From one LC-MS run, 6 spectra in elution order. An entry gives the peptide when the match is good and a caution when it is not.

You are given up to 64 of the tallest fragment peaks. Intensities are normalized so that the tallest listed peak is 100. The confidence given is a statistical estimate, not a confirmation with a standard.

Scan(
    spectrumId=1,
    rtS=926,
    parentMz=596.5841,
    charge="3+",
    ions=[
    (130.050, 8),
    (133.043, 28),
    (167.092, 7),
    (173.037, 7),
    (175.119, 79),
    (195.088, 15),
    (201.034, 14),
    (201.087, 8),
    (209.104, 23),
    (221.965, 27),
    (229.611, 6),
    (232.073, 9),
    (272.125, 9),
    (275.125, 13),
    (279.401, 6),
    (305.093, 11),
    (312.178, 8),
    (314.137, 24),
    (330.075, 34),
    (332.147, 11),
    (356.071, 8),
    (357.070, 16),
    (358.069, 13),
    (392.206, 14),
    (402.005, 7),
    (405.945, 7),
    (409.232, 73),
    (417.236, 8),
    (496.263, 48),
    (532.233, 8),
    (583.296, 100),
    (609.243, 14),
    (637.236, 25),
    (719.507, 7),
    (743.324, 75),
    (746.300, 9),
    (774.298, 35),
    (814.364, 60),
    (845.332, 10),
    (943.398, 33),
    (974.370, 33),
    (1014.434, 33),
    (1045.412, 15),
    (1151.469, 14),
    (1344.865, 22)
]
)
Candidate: C(+39.99)GELGHHAEAC(+57.02)SSPHR
Probability correct: 75%
Other possibilities: other (confidence 25%)
Measured neutral mass: 1786.730 Da
Interpreted peaks: y5 = 583.296, y1 = 175.119, y6 = 743.324, y3 = 409.232, y7 = 814.364, y4 = 496.263, b7 = 774.298, b3 = 330.075, b9 = 974.370, y9 = 1014.434, y8 = 943.398, imm(C(cam)) = 133.043, b6 = 637.236, internal HA = 209.104, internal GH = 195.088, b10 = 1045.412, a6 = 609.243, b2 = 201.034, y3-NH3 = 392.206, internal HH = 275.125, internal GHH = 332.147, b8 = 845.332, a7 = 746.300, internal AC(+57.02) = 232.073, internal AEA = 272.125, internal AE = 201.087, y2 = 312.178, a2 = 173.037, internal GH-CO = 167.092

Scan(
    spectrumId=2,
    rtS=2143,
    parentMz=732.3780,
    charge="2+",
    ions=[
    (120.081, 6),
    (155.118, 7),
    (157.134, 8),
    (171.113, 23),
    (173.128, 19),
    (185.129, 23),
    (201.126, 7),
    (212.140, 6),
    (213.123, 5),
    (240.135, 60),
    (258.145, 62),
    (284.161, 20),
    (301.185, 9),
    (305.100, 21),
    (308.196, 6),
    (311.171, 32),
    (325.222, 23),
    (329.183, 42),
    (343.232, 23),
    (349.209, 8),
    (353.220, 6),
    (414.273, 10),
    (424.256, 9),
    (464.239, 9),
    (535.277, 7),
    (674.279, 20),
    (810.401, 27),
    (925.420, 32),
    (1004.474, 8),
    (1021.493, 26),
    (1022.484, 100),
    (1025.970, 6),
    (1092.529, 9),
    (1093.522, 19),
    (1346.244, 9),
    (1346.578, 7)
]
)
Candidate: LGSIAPN(+0.98)FQADTTK
Probability correct: 98%
Formula: C64H102N16O23
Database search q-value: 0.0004
Measured neutral mass: 1462.741 Da
Order taken from the database: L1-G2, F8-Q9, T12-K14
Interpreted peaks: y9 = 1022.484, b3 = 258.145, b3-H2O = 240.135, internal GSIA = 329.183, y8 = 925.420, y7 = 810.401, b2 = 171.113, internal IA = 185.129, internal PN(+0.98)FQAD = 674.279, y10 = 1093.522, internal SI-CO = 173.128, b5-H2O = 424.256, y4 = 464.239, y3 = 349.209, internal IA-CO = 157.134, y9-H2O = 1004.474, y5 = 535.277, internal SI = 201.126, b4-H2O = 353.220, imm(F) = 120.081

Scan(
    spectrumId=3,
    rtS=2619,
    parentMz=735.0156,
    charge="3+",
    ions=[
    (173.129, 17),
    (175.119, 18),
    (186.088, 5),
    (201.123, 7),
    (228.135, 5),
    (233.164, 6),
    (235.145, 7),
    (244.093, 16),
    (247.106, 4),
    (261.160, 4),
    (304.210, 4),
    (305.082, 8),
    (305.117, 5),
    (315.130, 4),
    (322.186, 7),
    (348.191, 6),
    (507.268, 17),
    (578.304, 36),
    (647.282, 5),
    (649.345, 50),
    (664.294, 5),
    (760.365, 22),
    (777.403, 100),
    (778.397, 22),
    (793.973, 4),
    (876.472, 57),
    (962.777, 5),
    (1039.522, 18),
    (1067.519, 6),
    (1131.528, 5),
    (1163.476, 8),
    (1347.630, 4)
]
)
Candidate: EDKYQNAADQYVQAANAFR with an M+1 precursor
Probability correct: 95%
Formula: C95H140N28O33
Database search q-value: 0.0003
Measured neutral mass: 2202.025 Da (M+1 peak)
Order taken from the database: E1-Q5, N6-Q10, N16-A17
Interpreted peaks: y7 = 777.403, y8 = 876.472, y6 = 649.345, y5 = 578.304, y7-NH3 = 760.365, y9 = 1039.522, y1 = 175.119, y4 = 507.268, internal DQ = 244.093, b10 = 1163.476, y2 = 322.186, b5 = 664.294, internal NA = 186.088, internal VQ = 228.135, internal ADQ = 315.130

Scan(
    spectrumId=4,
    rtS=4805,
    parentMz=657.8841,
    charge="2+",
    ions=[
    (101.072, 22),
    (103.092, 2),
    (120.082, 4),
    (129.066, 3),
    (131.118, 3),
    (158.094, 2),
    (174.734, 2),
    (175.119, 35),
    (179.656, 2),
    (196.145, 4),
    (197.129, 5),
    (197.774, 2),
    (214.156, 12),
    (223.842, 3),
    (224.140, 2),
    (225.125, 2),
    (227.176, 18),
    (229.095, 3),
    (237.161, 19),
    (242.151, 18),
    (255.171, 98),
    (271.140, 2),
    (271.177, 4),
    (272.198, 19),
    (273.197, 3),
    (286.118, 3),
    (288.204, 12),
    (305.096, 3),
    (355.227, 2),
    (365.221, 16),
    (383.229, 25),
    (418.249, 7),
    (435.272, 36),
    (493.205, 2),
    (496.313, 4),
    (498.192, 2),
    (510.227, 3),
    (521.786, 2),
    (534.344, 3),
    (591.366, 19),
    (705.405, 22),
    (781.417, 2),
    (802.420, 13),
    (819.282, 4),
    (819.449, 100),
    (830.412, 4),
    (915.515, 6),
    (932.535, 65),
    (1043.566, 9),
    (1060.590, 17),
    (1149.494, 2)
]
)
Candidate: (+27.99)-LLQINNGVFIR
Probability correct: 85%
Other possibilities: other (confidence 15%)
Formula: C60H99N17O16
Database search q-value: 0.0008
Measured neutral mass: 1313.754 Da
Order taken from the database: L1-L2
Interpreted peaks: y7 = 819.449, b2 = 255.171, y8 = 932.535, y3 = 435.272, y1 = 175.119, b3 = 383.229, imm(Q) = 101.072, y6 = 705.405, b2-H2O = 237.161, y5 = 591.366, a2 = 227.176, internal LQ = 242.151, y9 = 1060.590, b3-H2O = 365.221, y7-NH3 = 802.420, internal LQ-CO = 214.156, y2 = 288.204, y9-NH3 = 1043.566, y3-NH3 = 418.249, imm(F) = 120.082, b4 = 496.313, y2-NH3 = 271.177, internal NN = 229.095, y4 = 534.344, b7 = 781.417, y1-NH3 = 158.094, internal NGV = 271.140

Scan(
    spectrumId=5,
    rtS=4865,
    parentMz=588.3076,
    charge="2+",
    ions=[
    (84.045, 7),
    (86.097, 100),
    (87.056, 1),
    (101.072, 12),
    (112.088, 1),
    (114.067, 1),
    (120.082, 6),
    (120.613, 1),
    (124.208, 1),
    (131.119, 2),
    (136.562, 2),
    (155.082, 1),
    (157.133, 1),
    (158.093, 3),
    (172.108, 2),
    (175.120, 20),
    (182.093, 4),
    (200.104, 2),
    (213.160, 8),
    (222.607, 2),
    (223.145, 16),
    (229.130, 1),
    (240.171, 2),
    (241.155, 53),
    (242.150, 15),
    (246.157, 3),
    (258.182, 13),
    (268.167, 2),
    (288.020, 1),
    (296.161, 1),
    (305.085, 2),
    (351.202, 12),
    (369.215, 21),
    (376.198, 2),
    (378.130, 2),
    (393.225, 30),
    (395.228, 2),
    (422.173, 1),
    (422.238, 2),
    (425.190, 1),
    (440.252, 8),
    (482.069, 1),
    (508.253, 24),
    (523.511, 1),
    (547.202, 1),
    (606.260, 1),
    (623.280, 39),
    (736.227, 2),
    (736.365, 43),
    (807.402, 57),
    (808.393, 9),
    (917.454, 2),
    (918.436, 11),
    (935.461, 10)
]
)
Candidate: (+27.99)-VLQAIDDFAR
Probability correct: 80%
Other possibilities: other (confidence 20%)
Measured neutral mass: 1174.601 Da
Interpreted peaks: imm(L/I) = 86.097, y7 = 807.402, b2 = 241.155, y6 = 736.365, y5 = 623.280, y3 = 393.225, y4 = 508.253, b3 = 369.215, y1 = 175.120, b2-H2O = 223.145, internal LQ = 242.150, imm(Q) = 101.072, b3-H2O = 351.202, y8-NH3 = 918.436, y8 = 935.461, b4 = 440.252, a2 = 213.160, imm(Q-NH3) = 84.045, imm(F) = 120.082, y2 = 246.157, y1-NH3 = 158.093, internal QA-CO = 172.108, internal DDF = 378.130, b4-H2O = 422.238, y3-NH3 = 376.198, y8-H2O = 917.454, internal QA = 200.104, y2-NH3 = 229.130, imm(R-NH3) = 112.088

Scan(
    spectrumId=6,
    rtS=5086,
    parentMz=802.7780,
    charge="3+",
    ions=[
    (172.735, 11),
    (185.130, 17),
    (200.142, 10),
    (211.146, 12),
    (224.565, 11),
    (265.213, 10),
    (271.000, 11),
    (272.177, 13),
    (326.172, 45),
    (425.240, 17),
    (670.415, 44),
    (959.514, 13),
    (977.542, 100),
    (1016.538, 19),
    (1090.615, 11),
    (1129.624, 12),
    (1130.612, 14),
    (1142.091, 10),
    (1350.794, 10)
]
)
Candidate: IALYGGLAGEALWLGSYPLDVVK with an M+1 precursor
Probability correct: 90%
Formula: C115H177N25O31
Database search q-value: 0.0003
Measured neutral mass: 2405.312 Da (M+1 peak)
Order taken from the database: I1-A2, L3-A11, G15-Y17, P18-K23
Interpreted peaks: y9 = 977.542, internal PLD = 326.172, y6 = 670.415, b11 = 1016.538, b2 = 185.130, internal PLDV = 425.240, y9-H2O = 959.514, b12 = 1129.624, internal PL = 211.146, y10 = 1090.615

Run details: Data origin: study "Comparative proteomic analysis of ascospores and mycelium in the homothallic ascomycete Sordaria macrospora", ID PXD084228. The sample was obtained from Sordaria macrospora. Mycelium (liquid SWG, 4 days) or ascospores (solid SWG, 9-12 days) ground in liquid nitrogen, lysed; 12% SDS-PAGE lanes cut into 6 slices, in-gel digestion, C18 STAGE tips; nanoLC C18 on Q Exactive HF, data-dependent top-10 HCD. Recorded for this sample: genotype: wild type; medium: SWG medium. Proteolysis was carried out with trypsin. Spectra were acquired by HCD fragmentation; the instrument was Q Exactive HF.